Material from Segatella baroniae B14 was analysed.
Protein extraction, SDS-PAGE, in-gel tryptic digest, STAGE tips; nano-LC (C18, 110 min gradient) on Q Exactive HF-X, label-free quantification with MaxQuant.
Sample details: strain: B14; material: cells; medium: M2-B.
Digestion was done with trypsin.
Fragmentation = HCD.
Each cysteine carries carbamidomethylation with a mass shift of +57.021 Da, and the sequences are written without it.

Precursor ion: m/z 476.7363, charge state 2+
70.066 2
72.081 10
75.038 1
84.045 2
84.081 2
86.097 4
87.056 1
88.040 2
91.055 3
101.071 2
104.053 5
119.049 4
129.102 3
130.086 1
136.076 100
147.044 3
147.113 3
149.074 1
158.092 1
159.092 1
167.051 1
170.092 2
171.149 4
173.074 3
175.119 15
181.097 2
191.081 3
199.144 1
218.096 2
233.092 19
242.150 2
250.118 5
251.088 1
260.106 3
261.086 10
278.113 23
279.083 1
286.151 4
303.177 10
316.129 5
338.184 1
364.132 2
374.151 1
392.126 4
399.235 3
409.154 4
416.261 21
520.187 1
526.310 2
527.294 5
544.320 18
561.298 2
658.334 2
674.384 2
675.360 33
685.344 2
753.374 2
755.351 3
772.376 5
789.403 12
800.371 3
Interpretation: YNMQLQR
Est. probability: 0.99
Mods: none
Formula: C40H65N13O12S
Monoisotopic mass: 951.4596 Da
Precursor error: -1.7 ppm
Bonds covered: 6 of 6
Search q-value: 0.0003
Observed mass: 951.458 Da
Residues the ladder does not order: none
Fragment assignments:
84.045: immonium Q-NH3
86.097: immonium L/I
87.056: immonium N
101.071: immonium Q
104.053: immonium M
136.076: immonium Y
158.092: y1-NH3
175.119: y1
242.150: internal QL
250.118: a2
260.106: b2-H2O
261.086: b2-NH3
278.113: b2
286.151: y2-NH3
303.177: y2
338.184: y5++
374.151: internal NMQ
392.126: b3-NH3
399.235: y3-NH3
409.154: b3
416.261: y3
520.187: b4-NH3
526.310: y4-H2O
527.294: y4-NH3
544.320: y4
658.334: y5-NH3
675.360: y5
772.376: y6-NH3
789.403: y6